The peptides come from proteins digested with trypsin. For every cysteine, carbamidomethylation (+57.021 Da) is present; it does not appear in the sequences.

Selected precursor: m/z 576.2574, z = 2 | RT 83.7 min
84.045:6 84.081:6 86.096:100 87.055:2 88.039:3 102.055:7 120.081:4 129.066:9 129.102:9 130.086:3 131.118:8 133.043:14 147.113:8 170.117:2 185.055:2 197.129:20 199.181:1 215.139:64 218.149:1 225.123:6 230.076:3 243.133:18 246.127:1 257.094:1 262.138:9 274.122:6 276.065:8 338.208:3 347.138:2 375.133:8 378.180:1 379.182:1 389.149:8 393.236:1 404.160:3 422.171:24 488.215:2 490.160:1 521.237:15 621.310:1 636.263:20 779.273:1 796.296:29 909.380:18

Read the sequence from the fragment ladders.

Neutral mass 1150.500 Da (precursor m/z 576.2574, 2+).

y series, C-terminal residue first, counted from water plus a proton (19.018):
y1 147.113: +128.095 = K
y2 262.138: +115.025 = D
y3 422.171: +160.033 = C(+57.02)
y4 521.237: +99.066 = V
y5 636.263: +115.026 = D
y6 796.296: +160.033 = C(+57.02)
y7 909.380: +113.084 = L/I
Mass difference, last y ion to MH+: 242.13 = a gap that may be E + L/I, or K + N (this step gives no order)

These steps get as far as <242.13>LCDVCDK, leaving the gaps open. Each L may be isoleucine.

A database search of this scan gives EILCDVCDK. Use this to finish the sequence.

- EI: calculated 242.127, observed 242.13
Total: 1150.500 Da calculated, 1150.500 Da from the precursor.

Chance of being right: 0.99
Fragment annotation: {"147.113": "y1", "262.138": "y2", "422.171": "y3", "521.237": "y4", "636.263": "y5", "796.296": "y6", "909.380": "y7", "243.133": "b2", "129.102": "y1-H2O", "130.086": "y1-NH3", "404.160": "y3-H2O", "779.273": "y6-NH3", "225.123": "b2-H2O", "338.208": "b3-H2O", "102.055": "a1", "215.139": "a2", "246.127": "int LC-CO", "274.122": "int LC", "276.065": "int CD", "375.133": "int CDV", "389.149": "int LCD", "488.215": "int LCDV", "490.160": "int DVCD", "84.045": "Imm-E-H2O", "84.081": "Imm-K-NH3", "86.096": "Imm-L/I", "88.039": "Imm-D", "133.043": "Imm-C(cam)"}